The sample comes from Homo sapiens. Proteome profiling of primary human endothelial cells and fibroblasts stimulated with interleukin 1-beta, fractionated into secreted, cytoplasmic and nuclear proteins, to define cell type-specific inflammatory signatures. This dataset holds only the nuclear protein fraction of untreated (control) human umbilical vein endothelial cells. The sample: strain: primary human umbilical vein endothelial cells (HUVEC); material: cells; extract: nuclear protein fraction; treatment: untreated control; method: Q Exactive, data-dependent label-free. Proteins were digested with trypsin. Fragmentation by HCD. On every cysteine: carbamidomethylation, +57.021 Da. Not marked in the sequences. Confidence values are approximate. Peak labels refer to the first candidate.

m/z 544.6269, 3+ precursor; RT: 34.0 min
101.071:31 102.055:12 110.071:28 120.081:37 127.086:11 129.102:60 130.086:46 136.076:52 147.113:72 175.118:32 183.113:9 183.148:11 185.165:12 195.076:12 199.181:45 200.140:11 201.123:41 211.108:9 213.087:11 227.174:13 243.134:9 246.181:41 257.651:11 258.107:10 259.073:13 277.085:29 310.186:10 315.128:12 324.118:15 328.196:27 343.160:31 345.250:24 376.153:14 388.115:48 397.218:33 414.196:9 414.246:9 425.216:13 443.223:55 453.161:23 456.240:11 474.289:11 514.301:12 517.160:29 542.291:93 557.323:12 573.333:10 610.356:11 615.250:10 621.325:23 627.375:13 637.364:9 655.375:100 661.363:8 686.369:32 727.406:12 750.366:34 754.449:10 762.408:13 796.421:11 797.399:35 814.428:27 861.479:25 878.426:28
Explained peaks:
y1 147.11
y2 246.18
y3 345.25
y4 474.29
y5 621.33
y6 750.37
y7 878.43
b2 200.14
b3 328.20
b4 443.22
b5 542.29
b6 655.38
b7 754.45
y1-H2O 129.10
y1-NH3 130.09
y6-CH4SO 686.37
y7-CH4SO 814.43
b2-NH3 183.11
b3-H2O 310.19
b4-H2O 425.22
b6-H2O 637.36
internal-AQD 315.13
internal-QDV 343.16
internal-M[+15.9949]EV 376.15
internal-AQDV 414.20
internal-QDVL 456.24
immonium Q 101.07
immonium E 102.06
Leading candidate: KAQDVLVQEM[+15.9949]EVVK (very high)
PTMs: oxidation on M10 | Molecular formula: C70H122N18O24S | Theoretical neutral mass: 1630.8600 Da | Error: -0.7 ppm | Intensity explained: 55% | Cleavages seen: 12 of 13 | From protein: Cell division cycle 5-like protein (CDC5L, Q99459) | Position in protein: 631-644 | Organism: Homo sapiens | Measured neutral mass: 1630.859 Da | Residues whose order the peaks leave open: K1-A2